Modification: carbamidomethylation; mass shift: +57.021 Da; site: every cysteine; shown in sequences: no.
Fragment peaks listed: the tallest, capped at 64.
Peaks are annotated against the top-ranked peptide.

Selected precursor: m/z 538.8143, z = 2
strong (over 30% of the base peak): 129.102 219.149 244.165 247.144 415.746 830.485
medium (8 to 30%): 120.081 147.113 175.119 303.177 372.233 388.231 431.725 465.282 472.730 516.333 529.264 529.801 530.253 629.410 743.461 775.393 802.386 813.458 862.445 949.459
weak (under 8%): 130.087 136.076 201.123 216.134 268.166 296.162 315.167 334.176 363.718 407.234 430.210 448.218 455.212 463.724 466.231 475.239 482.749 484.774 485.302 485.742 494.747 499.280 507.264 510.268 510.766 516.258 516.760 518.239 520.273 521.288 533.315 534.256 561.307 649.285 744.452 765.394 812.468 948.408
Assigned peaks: y1 +R 175.12, y3 +NV 388.23, y4 +K 516.33, y5 +L 629.41, y6 +N 743.46, y6²⁺ 372.23, y7 +S 830.49, y7²⁺ 415.75, y8²⁺ +V 465.28, b2 +FV 247.14, b3 +S 334.18, b4 +N 448.22, b5 +L 561.31, y6-NH3²⁺ 363.72, y7-H2O 812.47, y7-NH3 813.46, y7-NH3²⁺ 407.23, b4-H2O 430.21, a2 219.15, internal SNL 315.17, imm(F) 120.08
Best hit: FVSNLKNVR (prob. 0.99)
PTMs: none; Monoisotopic mass: 1075.6138 Da; Error: +0.2 ppm; Matched intensity: 55%; Bonds covered: 7 of 8; Precursor neutral mass: 1075.614 Da; Order taken from the database: N7-V8

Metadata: Fragmentation mode: HCD. These are synthetic peptides, not a digest.